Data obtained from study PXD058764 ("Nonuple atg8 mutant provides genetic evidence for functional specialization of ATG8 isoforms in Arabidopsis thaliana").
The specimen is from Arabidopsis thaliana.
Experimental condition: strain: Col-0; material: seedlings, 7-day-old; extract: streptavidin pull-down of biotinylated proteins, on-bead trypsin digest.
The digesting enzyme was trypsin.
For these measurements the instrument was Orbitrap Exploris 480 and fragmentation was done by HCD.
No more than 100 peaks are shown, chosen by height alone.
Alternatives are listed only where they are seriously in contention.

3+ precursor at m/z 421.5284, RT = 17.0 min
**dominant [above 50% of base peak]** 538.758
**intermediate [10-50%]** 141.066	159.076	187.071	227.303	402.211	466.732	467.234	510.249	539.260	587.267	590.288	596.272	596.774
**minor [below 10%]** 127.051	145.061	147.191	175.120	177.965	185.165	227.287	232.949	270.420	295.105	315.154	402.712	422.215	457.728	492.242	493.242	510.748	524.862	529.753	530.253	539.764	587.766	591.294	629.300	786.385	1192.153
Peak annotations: 127.05 [int(GS-H2O)], 145.06 [int(GS)], 159.08 [a2+], 175.12 [y1+], 187.07 [b2+], 402.21 [y8++], 402.71 [y8++ 13C], 457.73 [y9-H2O++], 466.73 [y9++], 467.23 [y9++ 13C], 510.25 [y10++], 510.75 [y10++ 13C], 529.75 [y11-H2O++], 530.25 [y11-H2O++ 13C], 538.76 [y11++], 539.26 [y11++ 13C], 539.76 [y11++ 13C2], 587.27 [y12-H2O++], 587.77 [y12-H2O++ 13C], 590.29 [y6+], 591.29 [y6+ 13C], 596.27 [y12++], 596.77 [y12++ 13C], 786.39 [y8-NH3+]
Potential peptides:
1. ADGSEGRPSSSGR - 99%
Modifications: none; Monoisotopic mass: 1261.5647 Da; Share of listed intensity explained: 79%; Bond coverage: 7 of 12; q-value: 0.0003; Order not shown by the fragments: G6-R7, P8-G12